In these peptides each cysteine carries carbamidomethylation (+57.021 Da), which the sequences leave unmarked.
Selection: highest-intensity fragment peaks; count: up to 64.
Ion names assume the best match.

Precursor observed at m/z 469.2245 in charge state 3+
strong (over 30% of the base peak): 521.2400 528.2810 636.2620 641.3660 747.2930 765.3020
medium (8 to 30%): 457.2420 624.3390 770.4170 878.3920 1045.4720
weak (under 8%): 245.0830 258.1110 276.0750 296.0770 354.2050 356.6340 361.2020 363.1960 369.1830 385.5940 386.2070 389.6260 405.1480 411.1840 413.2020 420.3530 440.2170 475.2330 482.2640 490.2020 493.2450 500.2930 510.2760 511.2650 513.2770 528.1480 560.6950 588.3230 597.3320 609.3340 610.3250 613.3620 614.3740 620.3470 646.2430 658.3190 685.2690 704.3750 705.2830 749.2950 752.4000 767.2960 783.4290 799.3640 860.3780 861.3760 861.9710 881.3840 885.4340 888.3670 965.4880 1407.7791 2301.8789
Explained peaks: 361.20 [y2 +WR]; 521.24 [y3 +C]; 636.26 [y4 +D]; 765.30 [y5 +E]; 878.39 [y6 +L]; 386.21 [b3 +KEQ]; 457.24 [b4 +A]; 528.28 [b5 +A]; 641.37 [b6 +L]; 770.42 [b7 +E]; 885.43 [b8 +D]; 1045.47 [b9 +C]; 747.29 [y5-H2O]; 860.38 [y6-H2O]; 861.38 [y6-NH3]; 369.18 [b3-NH3]; 440.22 [b4-NH3]; 510.28 [b5-H2O]; 511.27 [b5-NH3]; 624.34 [b6-NH3]; 752.40 [b7-H2O]; 258.11 [int. EQ]
Possible identities:
1) KEQAALEDCWR (very high, 99%)
Mass error: +4.3 ppm
Precursor neutral mass: 1404.652 Da
Order not shown by the fragments: K1-Q3, W10-R11

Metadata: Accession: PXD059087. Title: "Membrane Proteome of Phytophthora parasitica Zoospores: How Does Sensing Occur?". Derived from Phytophthora nicotianae. The sample: material: zoospore flagella membrane fraction; time: zoospore stage; medium: V8 liquid medium, then 2% water agar for 7 days, zoospores released in water; extract: membrane-enriched (Mem-PER), SDS-PAGE gel band in-gel tryptic digest. Cleavage enzyme: trypsin. Analysis was carried out on timsTOF Pro.